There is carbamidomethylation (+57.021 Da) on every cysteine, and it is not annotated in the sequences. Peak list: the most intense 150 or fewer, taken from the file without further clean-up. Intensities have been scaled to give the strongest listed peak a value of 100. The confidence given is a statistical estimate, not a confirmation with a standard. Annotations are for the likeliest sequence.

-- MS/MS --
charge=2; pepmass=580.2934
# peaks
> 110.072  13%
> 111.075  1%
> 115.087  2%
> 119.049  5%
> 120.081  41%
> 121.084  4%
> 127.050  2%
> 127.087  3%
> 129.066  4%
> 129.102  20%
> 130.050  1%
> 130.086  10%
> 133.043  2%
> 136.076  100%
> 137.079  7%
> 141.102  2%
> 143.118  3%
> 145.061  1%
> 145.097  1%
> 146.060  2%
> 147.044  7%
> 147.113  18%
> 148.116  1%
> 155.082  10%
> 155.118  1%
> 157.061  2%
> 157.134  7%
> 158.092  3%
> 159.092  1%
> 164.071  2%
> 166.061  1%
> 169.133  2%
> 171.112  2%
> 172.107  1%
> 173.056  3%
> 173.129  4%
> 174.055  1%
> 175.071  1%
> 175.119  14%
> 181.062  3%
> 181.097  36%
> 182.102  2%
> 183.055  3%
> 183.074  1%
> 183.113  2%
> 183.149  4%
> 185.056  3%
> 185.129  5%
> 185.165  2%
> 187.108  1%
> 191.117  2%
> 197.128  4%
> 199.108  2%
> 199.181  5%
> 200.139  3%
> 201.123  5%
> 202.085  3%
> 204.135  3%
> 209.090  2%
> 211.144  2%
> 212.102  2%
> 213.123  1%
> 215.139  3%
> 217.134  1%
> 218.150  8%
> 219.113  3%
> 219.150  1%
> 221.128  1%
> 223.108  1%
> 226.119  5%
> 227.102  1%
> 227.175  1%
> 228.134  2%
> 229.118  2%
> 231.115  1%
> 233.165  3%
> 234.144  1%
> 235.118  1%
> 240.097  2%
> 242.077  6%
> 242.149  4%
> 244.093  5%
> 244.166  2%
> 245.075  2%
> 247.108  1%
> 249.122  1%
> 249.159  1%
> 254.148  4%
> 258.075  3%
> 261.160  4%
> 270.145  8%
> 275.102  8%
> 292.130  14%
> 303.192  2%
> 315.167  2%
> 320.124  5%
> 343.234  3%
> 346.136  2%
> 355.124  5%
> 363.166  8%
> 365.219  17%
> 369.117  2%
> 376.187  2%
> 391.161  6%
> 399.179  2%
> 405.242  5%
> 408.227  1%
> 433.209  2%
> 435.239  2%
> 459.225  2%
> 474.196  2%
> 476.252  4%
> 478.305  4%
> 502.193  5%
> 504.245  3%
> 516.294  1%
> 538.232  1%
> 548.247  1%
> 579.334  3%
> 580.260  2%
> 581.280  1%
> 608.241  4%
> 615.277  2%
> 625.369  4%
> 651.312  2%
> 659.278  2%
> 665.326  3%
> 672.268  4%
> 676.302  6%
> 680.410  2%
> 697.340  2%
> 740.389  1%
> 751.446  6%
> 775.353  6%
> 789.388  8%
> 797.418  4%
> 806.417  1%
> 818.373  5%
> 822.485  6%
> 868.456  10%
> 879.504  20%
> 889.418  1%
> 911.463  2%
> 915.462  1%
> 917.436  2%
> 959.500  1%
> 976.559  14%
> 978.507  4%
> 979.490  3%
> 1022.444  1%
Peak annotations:
| m/z | ion |
|---|---|
| 147.113 | y1 +K |
| 218.150 | y2 +A |
| 365.219 | y3 +F |
| 478.305 | y4 +I |
| 625.369 | y5 +F |
| 797.418 | y7 +GD |
| 868.456 | y8 +A |
| 292.130 | b2 +YQ |
| 363.166 | b3 +A |
| 129.102 | y1-H2O |
| 130.086 | y1-NH3 |
| 200.139 | y2-H2O |
| 201.123 | y2-NH3 |
| 978.507 | y9-H2O |
| 979.490 | y9-NH3 |
| 275.102 | b2-NH3 |
| 346.136 | b3-NH3 |
| 244.093 | int. AGD |
| 320.124 | int. GDF |
| 376.187 | int. DFI |
| 391.161 | int. AGDF |
| 408.227 | int. FIF |
| 433.209 | int. GDFI |
| 120.081 | immonium F |
| 136.076 | immonium Y |
| 121.084 | immonium F 13C |
| 137.079 | immonium Y 13C |
| 148.116 | y1 13C |
Proposed sequence: YQAGDFIFAK, 99%
Calculated monoisotopic mass: 1158.5710 Da | Precursor mass error: +1.1 ppm | Matched intensity: 43% | Bond coverage: 7 of 9 | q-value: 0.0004 | Measured neutral mass: 1158.572 Da | Peptide ends: one end was not made by the enzyme | Residues whose order the peaks leave open: Y1-Q2, G4-D5

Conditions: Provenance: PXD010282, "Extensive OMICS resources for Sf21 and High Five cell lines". The study covers Spodoptera frugiperda and Trichoplusia ni. Sample details: strain: Sf21; material: cells; extract: tryptic peptides, high pH reversed-phase prefractionated; method: MaxQuant Andromeda peak list, HCD FTMS. Peptides were generated by digestion with trypsin. These are deconvoluted peaks, so an ion of higher charge, the precursor included, can appear at its 1+ m/z.